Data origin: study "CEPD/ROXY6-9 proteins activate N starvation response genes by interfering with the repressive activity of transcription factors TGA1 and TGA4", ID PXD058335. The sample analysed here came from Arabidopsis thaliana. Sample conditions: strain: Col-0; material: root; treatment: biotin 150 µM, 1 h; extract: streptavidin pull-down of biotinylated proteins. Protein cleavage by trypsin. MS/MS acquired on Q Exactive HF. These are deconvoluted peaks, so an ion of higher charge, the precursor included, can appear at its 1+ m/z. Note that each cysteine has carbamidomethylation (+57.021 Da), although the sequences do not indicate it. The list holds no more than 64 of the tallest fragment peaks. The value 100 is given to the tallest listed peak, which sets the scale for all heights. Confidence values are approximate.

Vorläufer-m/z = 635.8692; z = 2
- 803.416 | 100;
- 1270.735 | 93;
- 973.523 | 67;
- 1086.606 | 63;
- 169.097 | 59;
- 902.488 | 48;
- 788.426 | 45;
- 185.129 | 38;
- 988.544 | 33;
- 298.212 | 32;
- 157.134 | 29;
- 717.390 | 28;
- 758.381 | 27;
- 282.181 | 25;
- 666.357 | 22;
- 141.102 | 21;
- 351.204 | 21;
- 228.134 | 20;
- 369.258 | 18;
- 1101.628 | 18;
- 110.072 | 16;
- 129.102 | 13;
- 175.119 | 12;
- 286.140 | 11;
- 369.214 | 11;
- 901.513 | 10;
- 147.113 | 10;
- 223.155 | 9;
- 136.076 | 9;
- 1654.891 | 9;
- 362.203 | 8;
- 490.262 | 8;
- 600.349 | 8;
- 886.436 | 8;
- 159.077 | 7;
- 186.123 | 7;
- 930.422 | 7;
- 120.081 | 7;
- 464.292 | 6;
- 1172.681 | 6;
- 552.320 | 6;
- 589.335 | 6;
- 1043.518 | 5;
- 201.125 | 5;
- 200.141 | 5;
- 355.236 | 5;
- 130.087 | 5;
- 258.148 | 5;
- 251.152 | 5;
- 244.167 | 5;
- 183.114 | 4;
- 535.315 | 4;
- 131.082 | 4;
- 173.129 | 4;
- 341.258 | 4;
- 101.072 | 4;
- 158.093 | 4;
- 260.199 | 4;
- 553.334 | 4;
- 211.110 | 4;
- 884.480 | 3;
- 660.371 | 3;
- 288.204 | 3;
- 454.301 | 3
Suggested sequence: ALLAVHNYTLR
P(correct): 99%
Precursor error: +3.5 ppm
Intensity explained: 51%
Cleavages seen: 9 of 10
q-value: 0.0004
Precursor neutral mass: 1269.724 Da
Order taken from the database: Y8-T9
Annotated peaks: 175.12 y1, 288.20 y2, 552.32 y4, 666.36 y5, 803.42 y6, 902.49 y7, 973.52 y8, 1086.61 y9, 600.35 y10++, 185.13 b2, 298.21 b3, 158.09 y1-NH3, 884.48 y7-H2O, 157.13 a2, 1270.74 parent, 110.07 imm. H, 136.08 imm. Y